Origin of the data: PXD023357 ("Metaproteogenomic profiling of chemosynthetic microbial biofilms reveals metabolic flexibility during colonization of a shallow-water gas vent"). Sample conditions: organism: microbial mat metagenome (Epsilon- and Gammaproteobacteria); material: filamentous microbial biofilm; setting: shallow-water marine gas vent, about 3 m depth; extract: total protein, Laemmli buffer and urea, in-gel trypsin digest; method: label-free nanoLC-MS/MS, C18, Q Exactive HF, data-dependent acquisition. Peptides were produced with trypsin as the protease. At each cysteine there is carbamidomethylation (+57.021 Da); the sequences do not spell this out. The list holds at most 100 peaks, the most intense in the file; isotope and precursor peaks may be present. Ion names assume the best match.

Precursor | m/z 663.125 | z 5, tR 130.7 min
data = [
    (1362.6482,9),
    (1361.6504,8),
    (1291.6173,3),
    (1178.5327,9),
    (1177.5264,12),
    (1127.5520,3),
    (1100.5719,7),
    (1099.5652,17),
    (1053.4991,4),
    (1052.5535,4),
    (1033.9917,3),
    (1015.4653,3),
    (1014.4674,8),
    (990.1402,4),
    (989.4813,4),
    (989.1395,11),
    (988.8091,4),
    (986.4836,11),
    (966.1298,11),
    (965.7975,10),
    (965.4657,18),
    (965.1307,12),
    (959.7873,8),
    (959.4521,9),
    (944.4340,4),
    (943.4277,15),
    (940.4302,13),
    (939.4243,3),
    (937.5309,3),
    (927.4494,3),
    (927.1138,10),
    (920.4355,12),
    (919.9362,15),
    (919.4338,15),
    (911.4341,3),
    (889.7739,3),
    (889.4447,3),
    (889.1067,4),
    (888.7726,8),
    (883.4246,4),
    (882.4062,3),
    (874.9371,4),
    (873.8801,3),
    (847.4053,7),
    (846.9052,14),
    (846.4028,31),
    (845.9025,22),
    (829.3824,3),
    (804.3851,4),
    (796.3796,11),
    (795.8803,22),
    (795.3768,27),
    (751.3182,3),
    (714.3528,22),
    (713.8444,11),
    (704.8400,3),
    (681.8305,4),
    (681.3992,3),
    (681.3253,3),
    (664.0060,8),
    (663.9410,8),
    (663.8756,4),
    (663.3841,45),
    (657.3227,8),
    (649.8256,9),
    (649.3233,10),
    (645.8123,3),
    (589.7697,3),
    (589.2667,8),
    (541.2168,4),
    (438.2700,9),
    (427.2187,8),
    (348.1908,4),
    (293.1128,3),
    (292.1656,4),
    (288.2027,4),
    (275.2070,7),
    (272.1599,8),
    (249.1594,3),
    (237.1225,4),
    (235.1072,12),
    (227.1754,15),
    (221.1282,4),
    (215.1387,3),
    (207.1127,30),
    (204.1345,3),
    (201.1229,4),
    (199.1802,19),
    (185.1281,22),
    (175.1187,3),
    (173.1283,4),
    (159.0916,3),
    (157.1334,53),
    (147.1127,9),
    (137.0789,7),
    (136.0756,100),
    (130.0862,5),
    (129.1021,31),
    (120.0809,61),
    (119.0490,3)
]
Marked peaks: 147.11 -> y1; 275.21 -> y2; 438.27 -> y3; 937.53 -> y7; 1052.55 -> y8; 649.32 -> y10(2+); 713.84 -> y11(2+); 795.38 -> y12(2+); 845.90 -> y13(2+); 919.43 -> y14(2+); 185.13 -> b2; 1361.65 -> b12; 681.33 -> b12(2+); 129.10 -> y1-H2O; 130.09 -> y1-NH3; 704.84 -> y11-H2O(2+); 1014.47 -> b9-H2O; 157.13 -> a2; 215.14 -> int. TL; 292.17 -> int. YK; 293.11 -> int. YE; 427.22 -> int. PTLD; 120.08 -> F immonium; 136.08 -> Y immonium; 137.08 -> Y immonium M+1; 649.83 -> y10(2+) M+1; 681.83 -> b12(2+) M+1; 795.88 -> y12(2+) M+1; 796.38 -> y12(2+) M+2; 846.40 -> y13(2+) M+1; 846.91 -> y13(2+) M+2; 847.41 -> y13(2+) M+3; 919.94 -> y14(2+) M+1; 920.44 -> y14(2+) M+2; 1015.47 -> b9-H2O M+1; 1362.65 -> b12 M+1
Putative peptide: ALFANDM[+15.9949]RPTLDIFTYENMDKEIEYKK
Assignment confidence: high
Chemical formula: C148H227N35O47S2
Matched intensity: 54%
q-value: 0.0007